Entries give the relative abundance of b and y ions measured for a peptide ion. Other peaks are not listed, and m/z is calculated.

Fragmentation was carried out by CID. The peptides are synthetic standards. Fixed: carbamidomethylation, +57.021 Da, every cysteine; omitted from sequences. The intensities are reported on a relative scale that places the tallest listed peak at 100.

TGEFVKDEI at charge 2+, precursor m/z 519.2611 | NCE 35
159.076	11	b2
261.145	3	y2
288.119	38	b3
375.705	2	y6^2
376.171	8	y3
389.193	4	b7^2
435.187	36	b4
440.227	18	y7^2
453.714	63	b8^2
468.737	4	y8^2
504.266	86	y4
534.256	31	b5
603.335	67	y5
662.351	7	b6
750.403	100	y6
777.378	12	b7
879.446	24	y7
906.420	100	b8
936.467	8	y8

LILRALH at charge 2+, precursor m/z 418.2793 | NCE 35
156.077	49	y1
227.175	16	b2
269.161	3	y2
305.195	14	y5^2
340.259	7	b3
340.745	1	b6^2
361.737	23	y6^2
496.361	16	b4
567.398	7	b5
609.383	97	y5
680.482	100	b6
722.467	6	y6

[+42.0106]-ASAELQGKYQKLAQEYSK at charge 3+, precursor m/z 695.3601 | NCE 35
201.087	2	b2
234.145	3	y2
272.124	9	b3
327.658	1	y5^2
397.208	11	y3
401.167	37	b4
419.719	3	y7^2
483.766	9	y8^2
495.748	2	b9^2
514.251	16	b5
526.251	7	y4
559.777	1	b10^2
623.825	5	b11^2
629.327	38	y10^2
642.309	6	b6
654.309	13	y5
680.367	15	b12^2
699.331	5	b7
715.886	3	b13^2
721.886	41	y12^2
725.346	46	y6
779.915	3	b14^2
785.915	41	y13^2
827.426	3	b8
838.430	36	y7
842.457	100	y14^2
844.436	8	b15^2
906.978	59	y15^2
925.968	22	b16^2
942.497	31	y16^2
966.525	13	y8
969.484	5	b17^2
986.013	28	y17^2
990.489	5	b9
1094.584	1	y9
1118.548	6	b10
1246.643	3	b11
1257.647	4	y10
1442.764	2	y12

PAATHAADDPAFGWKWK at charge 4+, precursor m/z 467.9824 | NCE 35
147.113	4	y1
169.097	7	b2
216.460	2	y4^3
231.147	2	y3^2
235.467	4	y5^3
240.134	22	b3
275.143	10	b6^2
308.169	4	y7^3
310.661	7	b7^2
324.187	5	y4^2
333.192	13	y2
341.182	5	b4
352.698	16	y5^2
368.175	11	b8^2
378.863	2	y9^3
417.205	14	y10^3
425.688	100	b9^2
440.884	43	y11^3
461.287	44	y3
474.215	10	b10^2
478.241	9	b5
509.733	86	b11^2
512.913	6	b15^3
543.932	7	y14^3
549.278	6	b6
567.790	30	y9^2
574.939	11	b16^3
583.267	4	b12^2
591.290	37	y16^3
611.778	6	b13^2
620.315	4	b7
625.304	17	y10^2
647.366	7	y4
660.822	25	y11^2
696.341	24	y12^2
704.388	23	y5
735.342	6	b8
768.865	2	b15^2
850.369	6	b9
851.456	12	y6
922.493	1	y7
1019.546	2	y8

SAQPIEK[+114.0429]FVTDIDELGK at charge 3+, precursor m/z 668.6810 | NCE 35
287.135	2	b3
445.727	1	y8^2
446.261	3	y4
495.261	1	y9^2
497.272	2	b5
557.798	2	b9^2
561.288	4	y5
608.322	2	b10^2
626.314	3	b6
674.372	3	y6
689.864	1	y11^2
722.378	1	b12^2
754.386	3	y12^2
789.399	5	y7
859.454	100	y14^2
890.447	13	y8
900.954	1	b15^2
923.483	6	y15^2
929.465	1	b16^2
989.515	2	y9
1015.521	1	b8

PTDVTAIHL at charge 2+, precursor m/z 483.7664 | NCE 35
199.108	23	b2
227.145	1	y4^2
269.161	35	y2
314.135	26	b3
382.245	21	y3
384.716	19	y7^2
413.203	29	b4
418.219	100	b8^2
435.240	13	y8^2
453.282	25	y4
514.251	4	b5
554.330	38	y5
585.288	12	b6
653.398	19	y6
698.372	20	b7
768.425	91	y7
835.431	2	b8
869.473	23	y8

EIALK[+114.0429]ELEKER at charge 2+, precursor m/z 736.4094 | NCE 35
243.134	4	b2
304.162	7	y2
314.171	6	b3
399.721	1	b6^2
427.255	8	b4
432.257	29	y3
523.285	16	y7^2
561.299	21	y4
579.828	45	y8^2
584.832	1	b9^2
615.346	100	y9^2
649.354	1	b10^2
669.393	9	b5
671.888	22	y10^2
674.383	24	y5
798.436	6	b6
803.426	45	y6
911.520	5	b7
1040.562	10	b8
1045.564	37	y7
1158.648	9	y8
1168.657	2	b9
1229.685	12	y9
1297.700	9	b10

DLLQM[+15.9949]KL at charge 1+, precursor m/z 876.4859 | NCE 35
260.197	2	y2
342.202	10	b3
407.232	21	y3
470.261	14	b4
535.291	17	y4
617.296	65	b5
648.375	34	y5
745.391	49	b6
761.459	100	y6

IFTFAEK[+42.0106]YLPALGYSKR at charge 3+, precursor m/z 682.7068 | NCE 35
261.160	6	b2
362.207	4	b3
446.256	7	y8^2
502.798	2	y9^2
584.330	4	y10^2
610.331	4	y5
662.353	1	b11^2
669.382	5	y11^2
723.415	1	y6
733.904	15	y12^2
769.422	12	y13^2
842.956	27	y14^2
891.505	6	y8
893.480	100	y15^2
967.015	7	y16^2

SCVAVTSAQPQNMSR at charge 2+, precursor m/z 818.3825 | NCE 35
347.138	3	b3
393.191	2	y3
418.175	7	b4
507.234	4	y4
509.740	1	y9^2
517.244	9	b5
618.292	5	b6
635.293	2	y5
645.317	1	y12^2
694.851	1	y13^2
705.324	4	b7
732.346	100	y6
774.867	13	y14^2
776.361	16	b8
860.404	31	y7
904.419	47	b9
931.441	14	y8
1018.473	21	y9
1119.521	42	y10
1129.531	3	b11
1218.590	9	y11
1243.574	1	b12
1289.627	6	y12
1374.614	7	b13
1461.646	2	b14

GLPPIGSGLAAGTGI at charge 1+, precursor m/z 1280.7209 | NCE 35
622.356	2	b7
746.404	1	y9
792.461	4	b9
803.426	2	y10
863.499	5	b10
916.510	4	y11
934.536	9	b11
991.557	3	b12
1013.563	2	y12
1092.605	16	b13
1110.615	100	y13
1149.626	3	b14

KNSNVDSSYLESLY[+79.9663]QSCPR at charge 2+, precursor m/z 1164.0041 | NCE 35
432.202	8	y3
444.220	2	b4
498.225	4	b9^2
519.234	11	y4
543.289	8	b5
554.767	2	b10^2
647.293	21	y5
658.315	43	b6
745.348	6	b7
832.380	6	b8
890.323	48	y6
892.863	2	y14^2
942.398	4	y15^2
948.407	2	b16^2
995.443	17	b9
999.419	1	y16^2
1003.407	19	y7
1042.935	8	y17^2
1090.439	100	y8
1099.957	7	y18^2
1108.527	25	b10
1219.481	26	y9
1237.570	38	b11
1324.602	5	b12
1332.565	45	y10
1437.686	21	b13
1495.629	23	y11
1582.661	21	y12
1669.693	89	y13
1680.715	11	b14
1784.720	30	y14
1808.774	6	b15
1883.788	6	y15
1895.806	2	b16
1997.831	3	y16

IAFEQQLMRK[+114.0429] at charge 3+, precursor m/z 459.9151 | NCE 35
185.128	15	b2
261.156	5	y1
274.652	1	y3^2
331.194	1	y4^2
332.197	3	b3
395.224	2	y5^2
417.257	5	y2
523.774	5	y7^2
548.297	11	y3
559.295	2	b9^2
589.298	7	b5
597.308	100	y8^2
632.827	75	y9^2
661.381	8	y4
717.357	6	b6
789.440	2	y5
830.441	1	b7

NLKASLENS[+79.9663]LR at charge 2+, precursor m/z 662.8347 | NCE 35
228.134	9	b2
257.653	2	b5^2
288.203	40	y2
314.195	6	b6^2
349.647	3	y5^2
356.229	13	b3
406.189	2	y6^2
427.266	44	b4
455.201	7	y3
514.298	30	b5
519.237	6	b9^2
549.271	100	y9^2
569.244	61	y4
575.779	12	b10^2
605.813	96	y10^2
627.382	44	b6
698.287	10	y5
756.425	20	b7
811.371	20	y6
870.468	8	b8
898.403	53	y7
969.440	73	y8
1037.466	3	b9
1097.535	15	y9
1150.550	5	b10